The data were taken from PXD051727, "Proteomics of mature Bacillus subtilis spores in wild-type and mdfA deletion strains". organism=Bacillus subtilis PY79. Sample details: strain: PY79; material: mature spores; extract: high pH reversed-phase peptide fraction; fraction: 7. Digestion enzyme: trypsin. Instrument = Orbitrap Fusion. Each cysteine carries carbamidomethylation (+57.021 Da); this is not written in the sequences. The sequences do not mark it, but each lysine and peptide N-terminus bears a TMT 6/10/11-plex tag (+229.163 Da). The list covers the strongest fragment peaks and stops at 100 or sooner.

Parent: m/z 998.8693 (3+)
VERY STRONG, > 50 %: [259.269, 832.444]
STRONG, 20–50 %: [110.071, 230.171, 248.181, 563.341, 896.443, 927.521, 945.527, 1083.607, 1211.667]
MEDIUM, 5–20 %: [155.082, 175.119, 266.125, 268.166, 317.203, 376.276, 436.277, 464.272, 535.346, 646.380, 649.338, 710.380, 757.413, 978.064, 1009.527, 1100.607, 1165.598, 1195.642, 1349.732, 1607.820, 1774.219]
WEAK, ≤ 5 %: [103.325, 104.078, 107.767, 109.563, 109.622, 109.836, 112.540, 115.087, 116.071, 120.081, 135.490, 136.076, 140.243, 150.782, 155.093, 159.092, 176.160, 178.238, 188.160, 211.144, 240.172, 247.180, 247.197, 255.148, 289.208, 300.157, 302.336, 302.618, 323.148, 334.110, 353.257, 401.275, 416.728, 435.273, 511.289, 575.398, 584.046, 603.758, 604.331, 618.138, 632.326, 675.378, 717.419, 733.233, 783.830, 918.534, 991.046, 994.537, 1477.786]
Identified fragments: 175.119 -> y1, 435.273 -> y3, 757.413 -> y6, 927.521 -> y8, 1083.607 -> y10, 1211.667 -> y11, 317.203 -> b1, 464.272 -> b2, 563.341 -> b3, 710.380 -> b4, 896.443 -> b6, 1009.527 -> b7, 646.380 -> b4-CH4SO, 717.419 -> b5-CH4SO, 832.444 -> b6-CH4SO, 945.527 -> b7-CH4SO, 289.208 -> a1, 436.277 -> a2, 535.346 -> a3, 266.125 -> internal GAH, 268.166 -> internal LPG, 300.157 -> internal ADL, 323.148 -> internal HQG, 334.110 -> internal M[Oxidation]AD, 110.071 -> immonium H, 120.081 -> immonium F, 230.171 -> tag ion
Sequence: SFVM[Oxidation]ADLPGLIEGAHQGVGLGHQFLR
Posterior probability: 90%
Molecular formula: C132[13C]4H213N36[15N]O37S
Monoisotopic mass: 2993.5748 Da
Bond coverage: 12 of 25
Organism: Bacillus subtilis
Neutral mass: 2993.586 Da